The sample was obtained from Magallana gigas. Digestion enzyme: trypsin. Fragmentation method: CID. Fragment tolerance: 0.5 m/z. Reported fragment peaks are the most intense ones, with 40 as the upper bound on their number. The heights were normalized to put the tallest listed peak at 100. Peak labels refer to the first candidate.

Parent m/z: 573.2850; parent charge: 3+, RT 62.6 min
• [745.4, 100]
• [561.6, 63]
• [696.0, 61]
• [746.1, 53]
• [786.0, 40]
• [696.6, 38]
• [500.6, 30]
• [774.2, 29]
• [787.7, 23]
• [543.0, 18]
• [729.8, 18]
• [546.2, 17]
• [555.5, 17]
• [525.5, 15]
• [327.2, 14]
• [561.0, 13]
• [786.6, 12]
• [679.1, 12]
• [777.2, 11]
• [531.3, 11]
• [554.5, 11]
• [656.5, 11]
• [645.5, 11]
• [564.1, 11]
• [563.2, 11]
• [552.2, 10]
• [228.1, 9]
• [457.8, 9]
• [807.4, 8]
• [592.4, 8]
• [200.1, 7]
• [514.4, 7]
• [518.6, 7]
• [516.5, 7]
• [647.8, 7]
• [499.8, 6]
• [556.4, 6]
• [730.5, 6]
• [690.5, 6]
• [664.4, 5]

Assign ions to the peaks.
514.4 → y8^2
525.5 → y13^3
543.0 → y9^2
554.5 → y14^3
656.5 → y11^2 or b12^2
664.4 → y5
729.8 → y12^2
786.6 → b14^2
787.7 → y13^2

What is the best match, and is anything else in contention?
GSDM[Oxidation]QVGTYVEKLFK
Estimated probability: 0.99